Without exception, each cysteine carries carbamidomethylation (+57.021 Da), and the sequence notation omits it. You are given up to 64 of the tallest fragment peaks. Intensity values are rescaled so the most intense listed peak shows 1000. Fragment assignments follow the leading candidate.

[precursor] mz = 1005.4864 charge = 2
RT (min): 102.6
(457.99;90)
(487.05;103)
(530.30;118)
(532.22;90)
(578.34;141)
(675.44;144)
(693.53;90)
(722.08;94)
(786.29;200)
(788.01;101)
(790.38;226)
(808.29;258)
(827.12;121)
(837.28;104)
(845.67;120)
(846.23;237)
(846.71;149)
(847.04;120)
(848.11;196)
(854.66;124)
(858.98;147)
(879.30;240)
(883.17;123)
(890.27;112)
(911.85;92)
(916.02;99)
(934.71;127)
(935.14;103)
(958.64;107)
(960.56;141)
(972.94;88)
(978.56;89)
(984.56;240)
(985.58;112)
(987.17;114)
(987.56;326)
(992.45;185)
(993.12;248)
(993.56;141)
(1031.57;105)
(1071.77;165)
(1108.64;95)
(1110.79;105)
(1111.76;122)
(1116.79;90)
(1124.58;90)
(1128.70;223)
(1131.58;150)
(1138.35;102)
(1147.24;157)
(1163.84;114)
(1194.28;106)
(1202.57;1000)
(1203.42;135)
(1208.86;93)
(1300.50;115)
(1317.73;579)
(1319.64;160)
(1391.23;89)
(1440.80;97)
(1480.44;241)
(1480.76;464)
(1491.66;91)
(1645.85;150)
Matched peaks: 530.30 is b_4+, 693.53 is b_5+, 790.38 is b_6-H2O+, 808.29 is b_6+, 879.30 is y_8+, 992.45 is y_9+, 1131.58 is b_9+, 1202.57 is y_11+, 1203.42 is y_11+ isotope, 1317.73 is y_12+, 1480.76 is y_13+
Top hit: TEIWYDPIIQSSDSVEK
Conf.: 90%
Modified residues: none
Bond coverage: 5 of 16
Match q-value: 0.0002
Protein's organism: Prymnesium parvum
Order not fixed by the main ion series: T1-W4, P7-I8, Q10-K17

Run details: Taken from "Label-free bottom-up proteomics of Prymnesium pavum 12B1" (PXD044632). Sample origin: Prymnesium parvum. Recorded for this sample: strain: 12B1; material: lyophilized cell pellet; extract: tryptic peptides (urea/SDS lysate). The peptides come from proteins digested with trypsin. Spectra from Orbitrap Fusion, fragmentation method CID. Expect fragment mass errors of up to 0.5 m/z.